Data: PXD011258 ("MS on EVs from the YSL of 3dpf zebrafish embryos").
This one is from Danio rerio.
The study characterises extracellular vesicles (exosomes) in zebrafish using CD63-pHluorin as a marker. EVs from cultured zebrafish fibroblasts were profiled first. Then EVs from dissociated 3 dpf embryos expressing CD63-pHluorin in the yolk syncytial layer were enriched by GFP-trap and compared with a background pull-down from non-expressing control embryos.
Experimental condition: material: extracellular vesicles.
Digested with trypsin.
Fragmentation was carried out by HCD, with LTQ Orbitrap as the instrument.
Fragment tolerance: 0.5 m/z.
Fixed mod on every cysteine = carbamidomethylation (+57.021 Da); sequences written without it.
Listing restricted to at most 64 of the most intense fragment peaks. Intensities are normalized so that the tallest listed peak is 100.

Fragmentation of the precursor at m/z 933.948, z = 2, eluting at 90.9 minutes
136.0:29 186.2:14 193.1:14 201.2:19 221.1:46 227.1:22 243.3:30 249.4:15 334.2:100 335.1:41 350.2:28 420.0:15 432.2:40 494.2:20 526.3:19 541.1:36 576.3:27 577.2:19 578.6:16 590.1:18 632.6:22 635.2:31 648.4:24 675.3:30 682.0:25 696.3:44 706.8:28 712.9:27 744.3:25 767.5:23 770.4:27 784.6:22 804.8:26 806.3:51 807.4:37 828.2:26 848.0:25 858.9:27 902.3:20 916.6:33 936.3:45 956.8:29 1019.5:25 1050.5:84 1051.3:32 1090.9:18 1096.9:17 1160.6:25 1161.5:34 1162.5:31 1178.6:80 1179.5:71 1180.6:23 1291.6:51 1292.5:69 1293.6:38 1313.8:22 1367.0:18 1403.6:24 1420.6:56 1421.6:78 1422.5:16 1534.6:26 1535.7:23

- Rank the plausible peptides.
  GYIIEIQDEGTSEWAR
Chance of being right: 99%
Alternative assignments: none

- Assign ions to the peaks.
  immonium Y (136.0), a(2)+ (193.1), b(2)+ (221.1), b(3)+ (334.2), y(3)+ (432.2), b(5)+ (576.3), y(5)+ (648.4), y(13)++ (767.5), y(7)+ (806.3), y(9)+ (1050.5), y(9)+ isotope (1051.3), y(10)-H2O+ (1160.6), y(10)+ (1178.6), y(10)+ isotope (1179.5), y(11)+ (1291.6), y(12)-NH3+ (1403.6), y(12)+ (1420.6)

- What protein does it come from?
  Titin isoform X1 (ttn.2, A0AC58GHF7), residues 14434 to 14449.